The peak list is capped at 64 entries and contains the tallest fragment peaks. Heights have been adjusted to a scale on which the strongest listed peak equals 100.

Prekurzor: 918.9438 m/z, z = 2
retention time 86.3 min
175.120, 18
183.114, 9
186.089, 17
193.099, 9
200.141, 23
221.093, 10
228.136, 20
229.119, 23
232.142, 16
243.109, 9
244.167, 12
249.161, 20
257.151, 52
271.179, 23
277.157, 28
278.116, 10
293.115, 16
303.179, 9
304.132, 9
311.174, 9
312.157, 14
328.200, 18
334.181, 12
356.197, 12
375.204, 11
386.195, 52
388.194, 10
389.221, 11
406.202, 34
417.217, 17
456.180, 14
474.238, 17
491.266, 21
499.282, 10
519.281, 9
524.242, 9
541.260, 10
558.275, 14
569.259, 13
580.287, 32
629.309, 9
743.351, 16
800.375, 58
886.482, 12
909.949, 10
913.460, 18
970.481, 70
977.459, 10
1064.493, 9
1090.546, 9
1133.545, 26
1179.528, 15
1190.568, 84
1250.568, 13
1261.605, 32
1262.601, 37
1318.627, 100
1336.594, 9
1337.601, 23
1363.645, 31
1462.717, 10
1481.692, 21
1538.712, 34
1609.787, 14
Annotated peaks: y1 (175.120); b2 (186.089); GY-CO internal (193.099); GY internal (221.093); GLG internal (228.136); y2 (232.142); a3 (271.179); GYG internal (278.116); y3 (303.179); a4 (328.200); LGY internal (334.181); b4 (356.197); b6-H2O (558.275); y6 (580.287); b7-H2O (629.309); y7 (743.351); y8 (800.375); y9 (913.460); y10 (970.481); y11 (1133.545); y12 (1190.568); y13 (1261.605); y13 isotope (1262.601); y14 (1318.627); y15 (1481.692); y16 (1538.712)
Plausible peptides:
1) [Carbamidomethyl]-AGLGYGAGYGLGYGGYAGR: fair
Observed mass: 1835.873 Da

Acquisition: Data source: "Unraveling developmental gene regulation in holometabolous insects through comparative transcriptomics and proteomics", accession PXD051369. Species of origin: Bombyx mori. Sample conditions: material: whole animal; time: egg, freshly laid (white); stage: egg. The digesting enzyme was trypsin. Instrument: Orbitrap Exploris 480; fragmentation: HCD.